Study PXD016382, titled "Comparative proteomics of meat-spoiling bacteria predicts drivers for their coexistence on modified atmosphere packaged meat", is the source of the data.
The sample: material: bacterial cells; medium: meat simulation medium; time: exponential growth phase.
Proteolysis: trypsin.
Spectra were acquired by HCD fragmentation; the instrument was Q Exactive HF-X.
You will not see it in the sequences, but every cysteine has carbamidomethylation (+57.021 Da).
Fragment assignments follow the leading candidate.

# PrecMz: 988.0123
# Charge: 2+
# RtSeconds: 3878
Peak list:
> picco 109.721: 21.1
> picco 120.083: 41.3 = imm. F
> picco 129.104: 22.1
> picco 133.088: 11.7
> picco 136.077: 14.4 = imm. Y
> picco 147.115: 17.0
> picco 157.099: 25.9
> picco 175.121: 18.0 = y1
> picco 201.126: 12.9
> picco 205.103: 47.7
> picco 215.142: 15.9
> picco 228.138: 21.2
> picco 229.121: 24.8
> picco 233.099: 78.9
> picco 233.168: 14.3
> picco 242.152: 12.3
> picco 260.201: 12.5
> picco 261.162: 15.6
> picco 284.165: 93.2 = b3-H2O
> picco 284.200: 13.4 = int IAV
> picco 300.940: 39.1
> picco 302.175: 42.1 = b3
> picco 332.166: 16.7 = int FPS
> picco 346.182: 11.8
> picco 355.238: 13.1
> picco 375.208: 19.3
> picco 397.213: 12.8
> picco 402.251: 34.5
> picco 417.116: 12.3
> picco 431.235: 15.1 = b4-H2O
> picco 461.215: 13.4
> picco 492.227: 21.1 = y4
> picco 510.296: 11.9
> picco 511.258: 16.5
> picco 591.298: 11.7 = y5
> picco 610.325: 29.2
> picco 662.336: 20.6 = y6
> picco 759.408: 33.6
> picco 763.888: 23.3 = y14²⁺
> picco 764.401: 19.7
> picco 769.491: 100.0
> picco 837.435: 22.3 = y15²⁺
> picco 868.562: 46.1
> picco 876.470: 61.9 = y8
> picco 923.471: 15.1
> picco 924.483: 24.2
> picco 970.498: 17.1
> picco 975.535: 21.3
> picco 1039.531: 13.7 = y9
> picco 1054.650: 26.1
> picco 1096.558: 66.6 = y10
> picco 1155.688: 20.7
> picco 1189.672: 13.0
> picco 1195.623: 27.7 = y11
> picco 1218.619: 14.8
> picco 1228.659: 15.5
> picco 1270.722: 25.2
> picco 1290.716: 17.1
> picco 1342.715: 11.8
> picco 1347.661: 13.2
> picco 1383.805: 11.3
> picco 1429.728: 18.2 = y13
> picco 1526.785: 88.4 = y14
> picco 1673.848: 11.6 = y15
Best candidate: STIFPSFVGYTIAVYD[Dehydrated]GR 85%
Elemental formula: C94H135N21O26 | Monoisotopic mass: 1973.9887 Da | Error: +10.8 ppm | Intensity explained: 39% | Order taken from the database: S1-I3, S6-F7, T11-I12, Y15-G17